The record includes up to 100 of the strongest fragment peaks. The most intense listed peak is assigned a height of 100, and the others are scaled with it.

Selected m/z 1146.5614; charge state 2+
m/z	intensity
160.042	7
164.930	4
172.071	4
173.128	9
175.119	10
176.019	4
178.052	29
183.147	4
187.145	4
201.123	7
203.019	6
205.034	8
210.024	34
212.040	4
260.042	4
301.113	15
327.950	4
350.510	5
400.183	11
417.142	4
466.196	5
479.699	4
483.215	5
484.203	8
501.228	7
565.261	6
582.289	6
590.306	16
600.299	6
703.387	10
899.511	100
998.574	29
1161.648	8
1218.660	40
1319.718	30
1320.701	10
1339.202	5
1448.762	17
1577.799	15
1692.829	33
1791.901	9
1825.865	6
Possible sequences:
1) TVGNEVDEETGYVPVIC[Carbamidomethyl]AIAR, probability 99%
Modifications: carbamidomethylation on C17 | Elemental formula: C98H158N26O35S | Monoisotopic mass: 2291.1104 Da | Precursor mass error: -0.9 ppm | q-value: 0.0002 | Precursor neutral mass: 2291.108 Da | Order not shown by the fragments: T1-V2, G3-E5, P14-V15, C17-A20
Marked peaks: 899.511 -> y8 | 1218.660 -> y11 | 1692.829 -> y15 | 1319.718 -> y12 | 998.574 -> y9 | 1448.762 -> y13 | 590.306 -> y5 | 1577.799 -> y14 | 301.113 -> internal GNE | 400.183 -> internal VGNE | 703.387 -> y6 | 175.119 -> y1 | 173.128 -> a2 | 1791.901 -> y16 | 1161.648 -> y10 | 484.203 -> b5-NH3 | 501.228 -> b5 | 201.123 -> b2 | 582.289 -> b6-H2O | 600.299 -> b6 | 483.215 -> b5-H2O | 172.071 -> internal GN

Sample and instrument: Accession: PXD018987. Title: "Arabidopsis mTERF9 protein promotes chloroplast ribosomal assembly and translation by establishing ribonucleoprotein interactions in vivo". The sample was prepared from Arabidopsis thaliana. Digestion of the proteins employed trypsin. The instrument was Q Exactive.